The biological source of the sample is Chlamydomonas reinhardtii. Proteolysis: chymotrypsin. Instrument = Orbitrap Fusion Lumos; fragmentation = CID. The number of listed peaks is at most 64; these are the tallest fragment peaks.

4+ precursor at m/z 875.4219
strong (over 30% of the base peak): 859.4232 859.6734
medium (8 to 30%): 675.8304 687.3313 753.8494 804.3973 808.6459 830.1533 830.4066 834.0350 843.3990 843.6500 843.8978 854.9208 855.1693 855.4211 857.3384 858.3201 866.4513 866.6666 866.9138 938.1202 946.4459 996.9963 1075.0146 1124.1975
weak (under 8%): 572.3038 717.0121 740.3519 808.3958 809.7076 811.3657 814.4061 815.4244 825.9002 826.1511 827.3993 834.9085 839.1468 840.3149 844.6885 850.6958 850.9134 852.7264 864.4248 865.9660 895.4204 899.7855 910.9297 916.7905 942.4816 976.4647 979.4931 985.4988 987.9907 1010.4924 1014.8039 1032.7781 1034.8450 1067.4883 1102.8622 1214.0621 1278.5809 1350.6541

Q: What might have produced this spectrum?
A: KGLSADDKKEYDEKAAKDKERYQKEM[Oxidation]ESY (0.99)

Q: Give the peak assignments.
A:
m/z 859.6734: p-CH4SO⁴⁺ 13C
m/z 859.4232: p-CH4SO⁴⁺
m/z 843.6500: y28⁴⁺ 13C
m/z 753.8494: y11²⁺
m/z 938.1202: y22³⁺
m/z 996.9963: b18²⁺
m/z 843.8978: y28⁴⁺ 13C2
m/z 1124.1975: y28³⁺
m/z 687.3313: b7
m/z 843.3990: y28⁴⁺
m/z 946.4459: y15²⁺
m/z 1075.0146: y17²⁺
m/z 804.3973: b14²⁺
m/z 675.8304: b12²⁺
m/z 976.4647: y23³⁺
m/z 717.0121: y17³⁺
m/z 740.3519: b13²⁺
m/z 987.9907: b18-H2O²⁺
m/z 1067.4883: y26³⁺
m/z 1010.4924: y16²⁺
m/z 942.4816: b24³⁺
m/z 815.4244: b8
m/z 572.3038: b6
m/z 895.4204: y21³⁺
m/z 1350.6541: b12
m/z 811.3657: y12²⁺
m/z 852.7264: y20³⁺
m/z 809.7076: y19³⁺
m/z 1214.0621: y19²⁺
m/z 899.7855: b23³⁺
m/z 910.9297: y14²⁺
m/z 1278.5809: y20²⁺
m/z 985.4988: b25³⁺
m/z 1014.8039: y24³⁺